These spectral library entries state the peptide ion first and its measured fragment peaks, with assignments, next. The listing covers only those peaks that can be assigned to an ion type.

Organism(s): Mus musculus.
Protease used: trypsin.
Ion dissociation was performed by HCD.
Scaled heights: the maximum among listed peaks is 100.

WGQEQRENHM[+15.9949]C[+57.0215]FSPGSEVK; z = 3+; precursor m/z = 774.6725
246.1799	45	y2
371.1544	20	internal-PGSE
583.2559	21	b9^2
616.3284	37	y6
703.3547	22	y7
753.3366	100	parent-64^3
768.9957	57	parent-17^3
850.4225	22	y8
853.8321	17	b13^2
914.3940	20	b7
1010.4585	28	y9
1028.4554	25	b8
1030.4078	22	b17-17^2
1038.9149	29	b17^2
1068.4570	20	y18^2
Confidence: 99%

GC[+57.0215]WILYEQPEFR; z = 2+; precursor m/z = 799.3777
120.0808	93	imm F
136.0755	87	imm Y
159.0912	81	imm W
175.1195	62	y1
218.0589	56	b2
322.1867	24	y2
404.1380	66	b3
548.2816	46	y4
676.3392	36	y5
805.3806	36	y6
968.4456	88	y7
1081.5253	100	y8
1194.6178	31	y9
Confidence: 99%